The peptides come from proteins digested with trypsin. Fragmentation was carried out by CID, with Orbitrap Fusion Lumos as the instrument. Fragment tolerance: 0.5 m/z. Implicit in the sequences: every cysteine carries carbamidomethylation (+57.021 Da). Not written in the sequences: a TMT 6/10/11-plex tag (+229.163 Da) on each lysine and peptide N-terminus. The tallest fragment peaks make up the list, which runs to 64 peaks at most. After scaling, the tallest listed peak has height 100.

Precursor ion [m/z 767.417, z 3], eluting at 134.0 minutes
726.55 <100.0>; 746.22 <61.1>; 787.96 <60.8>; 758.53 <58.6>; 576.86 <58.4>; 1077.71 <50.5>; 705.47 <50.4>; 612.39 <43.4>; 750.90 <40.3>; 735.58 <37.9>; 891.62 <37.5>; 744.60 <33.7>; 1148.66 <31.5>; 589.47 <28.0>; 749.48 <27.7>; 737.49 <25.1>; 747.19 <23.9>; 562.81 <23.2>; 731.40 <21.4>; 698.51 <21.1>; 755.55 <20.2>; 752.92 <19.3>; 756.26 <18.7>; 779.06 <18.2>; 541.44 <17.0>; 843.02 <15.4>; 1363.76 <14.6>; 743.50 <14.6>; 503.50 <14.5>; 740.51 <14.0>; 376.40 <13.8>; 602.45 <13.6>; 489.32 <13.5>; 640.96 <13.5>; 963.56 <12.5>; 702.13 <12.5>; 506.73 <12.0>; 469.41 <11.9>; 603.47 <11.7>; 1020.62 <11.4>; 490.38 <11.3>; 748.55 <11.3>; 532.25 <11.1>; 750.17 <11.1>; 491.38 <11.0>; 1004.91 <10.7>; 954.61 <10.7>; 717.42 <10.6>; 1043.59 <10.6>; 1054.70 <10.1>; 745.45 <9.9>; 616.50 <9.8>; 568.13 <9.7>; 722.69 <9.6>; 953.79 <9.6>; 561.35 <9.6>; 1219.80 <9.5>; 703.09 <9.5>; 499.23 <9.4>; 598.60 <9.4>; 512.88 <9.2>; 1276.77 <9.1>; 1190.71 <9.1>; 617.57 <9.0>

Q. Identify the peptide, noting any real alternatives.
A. VLFHPNSGAAGEFGALQTVR (confidence 99%)

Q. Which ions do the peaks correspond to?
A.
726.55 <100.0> b4; 746.22 <61.1> none; 787.96 <60.8> y16^2; 758.53 <58.6> none; 576.86 <58.4> b9^2; 1077.71 <50.5> y10; 705.47 <50.4> b12^2; 612.39 <43.4> b10^2; 750.90 <40.3> none; 735.58 <37.9> none; 891.62 <37.5> y8; 744.60 <33.7> y7; 1148.66 <31.5> y11; 589.47 <28.0> b3; 749.48 <27.7> none; 737.49 <25.1> none; 747.19 <23.9> none; 562.81 <23.2> none; 731.40 <21.4> none; 698.51 <21.1> a4; 755.55 <20.2> none; 752.92 <19.3> none; 756.26 <18.7> none; 779.06 <18.2> b13^2 or y16-H2O^2; 541.44 <17.0> b8^2; 843.02 <15.4> b15^2; 1363.76 <14.6> y14; 743.50 <14.6> none; 503.50 <14.5> y4; 740.51 <14.0> none; 376.40 <13.8> none; 602.45 <13.6> none; 489.32 <13.5> none; 640.96 <13.5> b11^2; 963.56 <12.5> b17^2; 702.13 <12.5> none; 506.73 <12.0> none; 469.41 <11.9> b6^2; 603.47 <11.7> none; 1020.62 <11.4> y9; 490.38 <11.3> none; 748.55 <11.3> none; 532.25 <11.1> none; 750.17 <11.1> none; 491.38 <11.0> none; 1004.91 <10.7> none; 954.61 <10.7> b17-H2O^2; 717.42 <10.6> none; 1043.59 <10.6> none; 1054.70 <10.1> b19-H2O^2; 745.45 <9.9> y7 iso1; 616.50 <9.8> y5; 568.13 <9.7> none; 722.69 <9.6> none; 953.79 <9.6> none; 561.35 <9.6> none; 1219.80 <9.5> y12; 703.09 <9.5> none; 499.23 <9.4> none; 598.60 <9.4> none; 512.88 <9.2> b7^2; 1276.77 <9.1> y13; 1190.71 <9.1> none; 617.57 <9.0> none

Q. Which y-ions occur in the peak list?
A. y4, y5, y7, y8, y9, y10, y11, y12, y13, y14 and y16.

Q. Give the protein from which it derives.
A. Arylsulfatase G (ARSG, Q96EG1), residues 405 to 424.

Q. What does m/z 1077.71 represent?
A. The m/z 1077.71 peak is y10, meaning the last 10 residues (GEFGALQTVR), charge 1+.

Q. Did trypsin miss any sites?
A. None were missed.